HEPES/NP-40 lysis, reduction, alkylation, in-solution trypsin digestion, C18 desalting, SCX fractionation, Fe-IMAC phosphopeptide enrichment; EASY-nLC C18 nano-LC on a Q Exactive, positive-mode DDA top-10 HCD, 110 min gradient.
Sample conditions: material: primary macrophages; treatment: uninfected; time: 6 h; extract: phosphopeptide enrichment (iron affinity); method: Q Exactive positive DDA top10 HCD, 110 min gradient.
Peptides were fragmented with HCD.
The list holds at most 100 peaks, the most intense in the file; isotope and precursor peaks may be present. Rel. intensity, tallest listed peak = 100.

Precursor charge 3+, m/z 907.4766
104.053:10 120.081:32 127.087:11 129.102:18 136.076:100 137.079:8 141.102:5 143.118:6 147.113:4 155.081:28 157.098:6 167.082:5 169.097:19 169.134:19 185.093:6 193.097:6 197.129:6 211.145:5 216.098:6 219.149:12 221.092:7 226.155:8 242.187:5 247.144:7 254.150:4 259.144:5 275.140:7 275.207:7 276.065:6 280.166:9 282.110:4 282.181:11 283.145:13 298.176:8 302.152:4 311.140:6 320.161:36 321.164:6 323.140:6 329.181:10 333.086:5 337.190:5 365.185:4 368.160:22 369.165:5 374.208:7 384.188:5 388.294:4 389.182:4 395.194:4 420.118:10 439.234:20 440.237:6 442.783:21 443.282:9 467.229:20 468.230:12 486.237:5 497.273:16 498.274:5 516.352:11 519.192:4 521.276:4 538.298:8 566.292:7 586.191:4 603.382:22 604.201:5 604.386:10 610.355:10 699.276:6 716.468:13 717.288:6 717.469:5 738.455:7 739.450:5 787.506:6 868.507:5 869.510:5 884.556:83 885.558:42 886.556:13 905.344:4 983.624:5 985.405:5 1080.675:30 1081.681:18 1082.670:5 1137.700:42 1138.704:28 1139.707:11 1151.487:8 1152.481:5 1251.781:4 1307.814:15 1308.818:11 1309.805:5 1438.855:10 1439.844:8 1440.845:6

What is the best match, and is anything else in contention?
VGYFVSGC[Carbamidomethyl]DPSIMGIGPVPAISGALKK (99%)

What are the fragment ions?
147.113  y1 +K
275.207  y2 +K
388.294  y3 +L
516.352  y5 +GA
603.382  y6 +S
716.468  y7 +I
787.506  y8 +A
884.556  y9 +P
442.783  y9++
983.624  y10 +V
1080.675  y11 +P
1137.700  y12 +G
1307.814  y14 +GI
1438.855  y15 +M
868.507  y18++ +PSI
157.098  b2 +VG
320.161  b3 +Y
467.229  b4 +F
566.292  b5 +V
985.405  b9
302.152  b3-H2O
1151.487  b11-H2O
129.102  a2
439.234  a4
127.087  internal-GP-CO
141.102  internal-PA-CO
155.081  internal-GP
167.082  internal-PS-H2O
169.097  internal-PA
169.134  internal-PV-CO
185.093  internal-PS
193.097  internal-GY-CO
197.129  internal-PV
216.098  internal-SGA
219.149  internal-FV-CO
221.092  internal-GY
242.187  internal-LK
247.144  internal-FV
254.150  internal-GPV
276.065  internal-C[Carbamidomethyl]D
280.166  internal-PSI-H2O
282.181  internal-PAI
283.145  internal-YF-CO
298.176  internal-PSI
311.140  internal-YF
329.181  internal-AISG
333.086  internal-GC[Carbamidomethyl]D
368.160  internal-GYF
420.118  internal-SGC[Carbamidomethyl]D
486.237  internal-PSIMG
497.273  internal-PAISGA
104.053  immonium M
120.081  immonium F
136.076  immonium Y
137.079  immonium Y iso1
321.164  b3 iso1
369.165  internal-GYF iso1
440.237  a4 iso1
443.282  y9++ iso1
468.230  b4 iso1
498.274  internal-PAISGA iso1
604.386  y6 iso1
717.469  y7 iso1
885.558  y9 iso1
886.556  y9 iso2
1081.681  y11 iso1
1138.704  y12 iso1
1139.707  y12 iso2
1152.481  b11-H2O iso1
1308.818  y14 iso1

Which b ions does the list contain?
b2, b3, b4, b5 and b9.